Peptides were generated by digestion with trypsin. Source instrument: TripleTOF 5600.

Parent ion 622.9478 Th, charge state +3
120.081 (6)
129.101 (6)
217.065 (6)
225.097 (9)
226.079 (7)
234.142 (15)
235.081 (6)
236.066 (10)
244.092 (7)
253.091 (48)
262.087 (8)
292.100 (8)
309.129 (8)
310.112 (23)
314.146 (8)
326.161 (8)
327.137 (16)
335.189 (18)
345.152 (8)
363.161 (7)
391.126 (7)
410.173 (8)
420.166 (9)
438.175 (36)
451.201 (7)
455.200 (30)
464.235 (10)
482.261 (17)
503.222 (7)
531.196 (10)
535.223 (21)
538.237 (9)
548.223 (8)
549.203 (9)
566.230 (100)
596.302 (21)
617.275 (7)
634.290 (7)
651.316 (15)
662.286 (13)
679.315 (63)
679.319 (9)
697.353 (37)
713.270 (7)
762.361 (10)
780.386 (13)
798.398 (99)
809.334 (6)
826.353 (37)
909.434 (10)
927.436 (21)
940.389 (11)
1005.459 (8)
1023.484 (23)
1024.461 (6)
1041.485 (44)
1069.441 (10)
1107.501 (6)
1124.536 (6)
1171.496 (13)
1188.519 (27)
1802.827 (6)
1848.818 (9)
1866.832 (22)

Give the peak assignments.
234.142: y2+
335.189: y3+
482.261: y4+
596.302: y5+
697.353: y6+
798.398: y7+
927.436: y8+
1041.485: y9+
1188.519: y10+
651.316: y11++
253.091: b2+
310.112: b3+
438.175: b4+
566.230: b5+
679.315: b6+
826.353: b7+
940.389: b8+
1069.441: b9+
535.223: b9++
129.101: y1-H2O+
780.386: y7-H2O+
909.434: y8-H2O+
1023.484: y9-H2O+
1024.461: y9-NH3+
1171.496: y10-NH3+
235.081: b2-H2O+
292.100: b3-H2O+
420.166: b4-H2O+
548.223: b5-H2O+
549.203: b5-NH3+
662.286: b6-NH3+
809.334: b7-NH3+
225.097: a2+
538.237: a5+
617.275: prec-NH3+++
1866.832: prec+
244.092: int(NE)
262.087: int(M(+15.99)N)
314.146: int(GQQ)
391.126: int(M(+15.99)NE)
451.201: int(HGQQ)
120.081: imm. F

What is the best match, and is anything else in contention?
DHGQQIM(+15.99)NETTNFTSK
Probability correct: 0.99

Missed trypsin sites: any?
No missed cleavages.

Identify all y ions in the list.
y2, y3, y4, y5, y6, y7, y8, y9, y10 and y11.

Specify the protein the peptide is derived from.
Varicose-related protein (VCR, Q9LTT9), residues 995 to 1010 (not unique: other genes encoding it, 1).

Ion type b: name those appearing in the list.
b2, b3, b4, b5, b6, b7, b8 and b9.